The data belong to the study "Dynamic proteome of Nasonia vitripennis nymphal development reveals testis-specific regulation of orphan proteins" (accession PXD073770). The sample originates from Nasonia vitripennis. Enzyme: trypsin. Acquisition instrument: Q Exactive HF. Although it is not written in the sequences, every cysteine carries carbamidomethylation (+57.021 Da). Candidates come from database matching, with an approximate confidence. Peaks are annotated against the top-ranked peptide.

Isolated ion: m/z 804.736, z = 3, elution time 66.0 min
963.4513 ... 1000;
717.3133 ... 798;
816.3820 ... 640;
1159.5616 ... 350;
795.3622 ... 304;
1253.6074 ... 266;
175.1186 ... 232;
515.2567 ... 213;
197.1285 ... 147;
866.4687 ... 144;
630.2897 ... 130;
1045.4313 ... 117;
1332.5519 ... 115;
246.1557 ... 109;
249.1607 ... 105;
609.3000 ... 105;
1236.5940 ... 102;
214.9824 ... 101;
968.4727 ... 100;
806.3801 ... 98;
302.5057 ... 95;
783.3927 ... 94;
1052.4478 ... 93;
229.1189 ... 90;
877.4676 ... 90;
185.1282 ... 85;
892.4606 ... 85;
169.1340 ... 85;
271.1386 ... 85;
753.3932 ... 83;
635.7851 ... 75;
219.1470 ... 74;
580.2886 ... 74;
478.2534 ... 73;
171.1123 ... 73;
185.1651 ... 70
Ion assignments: [(175.12, "y1"), (515.26, "y5"), (630.29, "y6"), (717.31, "y7"), (816.38, "y8"), (963.45, "y9"), (1159.56, "y11"), (580.29, "y11++"), (753.39, "b7"), (866.47, "b8"), (1253.61, "b12"), (1236.59, "b12-NH3"), (169.13, "internal PV-CO"), (171.11, "internal IG"), (197.13, "internal PV")]
Proposed peptide: IKGGSYFIGTNDPVFVSDGEGPR
Probability: 90%
Other candidates: none in contention
Mods: none | Formula: C108H162N28O35 | Calculated monoisotopic mass: 2411.1757 Da | Share of listed intensity explained: 67% | Backbone bonds with an ion: 9 of 22 | Measured neutral mass: 2411.186 Da